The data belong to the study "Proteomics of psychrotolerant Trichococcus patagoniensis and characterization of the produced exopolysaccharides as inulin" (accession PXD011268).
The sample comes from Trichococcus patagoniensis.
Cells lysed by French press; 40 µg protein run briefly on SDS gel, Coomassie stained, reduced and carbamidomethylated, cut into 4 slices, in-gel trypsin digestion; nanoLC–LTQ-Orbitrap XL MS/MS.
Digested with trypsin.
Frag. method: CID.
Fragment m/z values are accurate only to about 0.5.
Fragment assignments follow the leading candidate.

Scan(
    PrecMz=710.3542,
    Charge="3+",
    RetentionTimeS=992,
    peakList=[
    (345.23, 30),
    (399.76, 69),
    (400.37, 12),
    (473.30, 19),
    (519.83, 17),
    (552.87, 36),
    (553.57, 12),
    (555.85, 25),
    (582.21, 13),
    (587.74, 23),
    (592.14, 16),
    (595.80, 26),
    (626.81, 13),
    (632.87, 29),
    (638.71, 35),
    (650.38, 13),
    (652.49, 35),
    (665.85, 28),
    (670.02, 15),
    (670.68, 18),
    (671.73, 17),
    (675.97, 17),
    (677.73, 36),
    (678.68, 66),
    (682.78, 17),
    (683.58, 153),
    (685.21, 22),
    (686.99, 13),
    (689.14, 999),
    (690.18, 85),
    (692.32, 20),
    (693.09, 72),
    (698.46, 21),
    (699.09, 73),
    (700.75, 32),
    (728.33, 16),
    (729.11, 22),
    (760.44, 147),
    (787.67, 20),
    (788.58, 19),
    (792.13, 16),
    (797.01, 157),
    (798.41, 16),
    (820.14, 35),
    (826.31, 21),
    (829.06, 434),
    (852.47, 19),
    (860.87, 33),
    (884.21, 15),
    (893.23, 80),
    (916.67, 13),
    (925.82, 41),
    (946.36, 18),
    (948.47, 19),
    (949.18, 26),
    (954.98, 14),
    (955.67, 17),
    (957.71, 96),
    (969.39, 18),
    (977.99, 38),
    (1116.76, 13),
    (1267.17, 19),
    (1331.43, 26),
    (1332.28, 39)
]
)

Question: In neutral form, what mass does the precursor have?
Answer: Neutral mass = 3 × (m/z − 1.00728) = 2128.041 Da.

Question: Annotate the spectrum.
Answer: 399.76 is y6^2+ | 587.74 is y9^2+ | 760.44 is y12^2+ | 829.06 is y13^2+ | 893.23 is y14^2+ | 595.80 is y14^3+ | 957.71 is y15^2+ | 345.23 is b3 | 826.31 is b7 | 1331.43 is b11 | 977.99 is b16^2+

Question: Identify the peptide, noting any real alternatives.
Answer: SQEKHSEEM(ox)NDQLLIRR
Estimated confidence: confident, 99%

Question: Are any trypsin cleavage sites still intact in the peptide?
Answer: The number of missed sites is 2: after K4 and R16.

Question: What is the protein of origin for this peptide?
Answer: Lysine--tRNA ligase (lysS, A0A2T5IPC8), residues 2 to 18.

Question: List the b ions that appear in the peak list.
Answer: b3, b7, b11 and b16.

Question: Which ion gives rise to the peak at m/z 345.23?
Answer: The peak at m/z 345.23 belongs to b3, i.e. the first 3 residues (SQE), charge 1+.